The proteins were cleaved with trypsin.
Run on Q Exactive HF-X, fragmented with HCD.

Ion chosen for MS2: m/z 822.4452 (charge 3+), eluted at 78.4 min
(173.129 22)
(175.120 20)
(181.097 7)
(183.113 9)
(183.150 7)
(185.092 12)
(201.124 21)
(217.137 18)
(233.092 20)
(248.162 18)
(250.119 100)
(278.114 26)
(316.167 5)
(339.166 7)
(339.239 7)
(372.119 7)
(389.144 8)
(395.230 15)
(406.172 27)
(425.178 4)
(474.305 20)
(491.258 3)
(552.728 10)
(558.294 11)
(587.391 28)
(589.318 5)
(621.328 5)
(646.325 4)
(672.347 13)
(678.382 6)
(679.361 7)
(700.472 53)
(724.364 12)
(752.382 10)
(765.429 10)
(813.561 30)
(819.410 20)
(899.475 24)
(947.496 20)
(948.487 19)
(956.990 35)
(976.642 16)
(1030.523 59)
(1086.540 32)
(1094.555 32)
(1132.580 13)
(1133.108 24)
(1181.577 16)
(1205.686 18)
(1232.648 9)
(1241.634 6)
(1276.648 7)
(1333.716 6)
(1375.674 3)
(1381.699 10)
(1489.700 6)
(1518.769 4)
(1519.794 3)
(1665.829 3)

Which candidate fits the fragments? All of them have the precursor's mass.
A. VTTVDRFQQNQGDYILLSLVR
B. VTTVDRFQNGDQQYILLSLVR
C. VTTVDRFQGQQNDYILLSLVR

Selected: C, VTTVDRFQGQQNDYILLSLVR.

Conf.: 99%
Fragment ions:
700.472  y6
813.561  y7
587.391  y5
1133.108  y19++
173.129  a2
201.124  b2
175.120  y1
474.305  y4
947.496  b8
1205.686  y10
1132.580  b10
183.113  b2-H2O
1489.700  b13